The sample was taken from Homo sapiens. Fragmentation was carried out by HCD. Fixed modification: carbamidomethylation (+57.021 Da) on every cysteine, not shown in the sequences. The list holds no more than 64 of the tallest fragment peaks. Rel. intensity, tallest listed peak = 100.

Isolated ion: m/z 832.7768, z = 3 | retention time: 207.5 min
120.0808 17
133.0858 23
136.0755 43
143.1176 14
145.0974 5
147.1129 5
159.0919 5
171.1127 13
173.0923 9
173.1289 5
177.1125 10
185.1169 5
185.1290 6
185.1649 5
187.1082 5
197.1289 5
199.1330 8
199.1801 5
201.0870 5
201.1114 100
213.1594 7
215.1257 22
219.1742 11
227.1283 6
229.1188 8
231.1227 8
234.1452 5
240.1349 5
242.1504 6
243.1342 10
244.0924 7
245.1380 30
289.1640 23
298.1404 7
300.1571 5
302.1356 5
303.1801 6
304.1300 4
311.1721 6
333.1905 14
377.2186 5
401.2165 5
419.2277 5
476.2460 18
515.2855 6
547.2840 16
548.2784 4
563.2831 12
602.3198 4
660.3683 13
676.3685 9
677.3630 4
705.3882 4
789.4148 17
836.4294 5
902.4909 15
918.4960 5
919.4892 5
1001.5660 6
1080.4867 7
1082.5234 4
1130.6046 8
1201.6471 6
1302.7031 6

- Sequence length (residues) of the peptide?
  The peptide has 24 residues.

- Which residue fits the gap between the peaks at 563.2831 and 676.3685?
  The spacing of 113.0854 matches leucine or isoleucine (L/I), whose residue mass is 113.0841.

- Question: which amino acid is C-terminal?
  Lysine, written K.

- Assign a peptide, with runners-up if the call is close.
  1. AVYSAAILEYLTAEVLELAGNASK (confident)

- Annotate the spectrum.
  imm Y = 136.08, a2 = 143.12, int(TA-CO) = 145.10, y1 = 147.11, b2 = 171.11, int(TA) = 173.09, int(AI) = 185.13, int(VL-CO) = 185.16, int(AE) = 201.09, y4-H2O^2 = 201.11, int(VL) = 213.16, int(EV) = 229.12, y2 = 234.15, int(LAG) = 242.15, int(LE) = 243.13, int(AEV) = 300.16, int(TAE) = 302.14, y4-H2O = 401.22, y4 = 419.23, y5 = 476.25, y6 = 547.28, b6 = 563.28, y7 = 660.37, b7 = 676.37, y8 = 789.41, y9 = 902.49, b9 = 918.50, y10 = 1001.57, y11 = 1130.60, y12 = 1201.65, y13 = 1302.70

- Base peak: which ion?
  Assignment for m/z 201.1114: y4-H2O^2, i.e. the last 4 residues (NASK), charge 2+ after loss of water.

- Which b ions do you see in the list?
  b2, b6, b7 and b9.

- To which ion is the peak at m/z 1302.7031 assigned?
  It is y13 at m/z 1302.7031: the last 13 residues (TAEVLELAGNASK), charge 1+.

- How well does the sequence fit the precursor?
  Calculated m/z: 832.7793; error: -2.9 ppm.